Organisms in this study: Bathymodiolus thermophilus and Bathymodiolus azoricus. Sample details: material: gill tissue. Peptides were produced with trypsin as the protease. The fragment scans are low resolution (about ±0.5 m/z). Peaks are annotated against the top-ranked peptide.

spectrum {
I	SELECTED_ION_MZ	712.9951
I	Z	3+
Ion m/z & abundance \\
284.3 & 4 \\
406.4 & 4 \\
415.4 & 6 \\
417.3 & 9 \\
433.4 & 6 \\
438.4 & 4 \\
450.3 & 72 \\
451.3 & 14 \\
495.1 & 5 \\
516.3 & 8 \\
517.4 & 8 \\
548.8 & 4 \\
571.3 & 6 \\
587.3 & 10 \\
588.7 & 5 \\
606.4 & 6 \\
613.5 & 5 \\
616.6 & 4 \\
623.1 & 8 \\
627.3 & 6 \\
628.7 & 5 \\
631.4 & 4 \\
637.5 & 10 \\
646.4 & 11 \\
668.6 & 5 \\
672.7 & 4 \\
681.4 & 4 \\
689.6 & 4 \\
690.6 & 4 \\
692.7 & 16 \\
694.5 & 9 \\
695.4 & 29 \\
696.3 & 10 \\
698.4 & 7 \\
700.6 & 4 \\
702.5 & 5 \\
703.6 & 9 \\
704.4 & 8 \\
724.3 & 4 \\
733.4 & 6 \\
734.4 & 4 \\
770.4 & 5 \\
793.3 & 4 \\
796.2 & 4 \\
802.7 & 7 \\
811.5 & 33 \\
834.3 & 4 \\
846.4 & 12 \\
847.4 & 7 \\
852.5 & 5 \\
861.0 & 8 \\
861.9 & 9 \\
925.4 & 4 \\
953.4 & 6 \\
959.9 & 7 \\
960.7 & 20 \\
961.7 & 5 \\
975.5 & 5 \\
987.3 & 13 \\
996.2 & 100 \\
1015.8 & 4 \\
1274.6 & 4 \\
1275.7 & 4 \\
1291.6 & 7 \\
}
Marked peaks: 417.3 -> y(4)+, 516.3 -> y(5)+ +V, 587.3 -> y(6)+ +A, 846.4 -> y(8)+ +MQ, 975.5 -> y(9)+ +E, 1291.6 -> b(12)+, 646.4 -> b(12)++, 811.5 -> b(15)++ +MQA, 861.0 -> b(16)++ +V, 960.7 -> b(18)++ +QA, 996.2 -> b(19)++ +A, 698.4 -> y(7)-NH3+, 571.3 -> b(6)-H2O+, 637.5 -> b(12)-H2O++, 987.3 -> b(19)-H2O++, 847.4 -> y(8)+ isotope
Leading candidate: LTSESAQDSNEEMQAVQAAK (highly likely, 90%)
PTMs: none
Molecular formula: C85H141N25O37S
Matched intensity: 42%
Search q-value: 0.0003
Precursor neutral mass: 2135.963 Da
Stretches of unproven order: L1-E11, M13-Q14, Q17-A18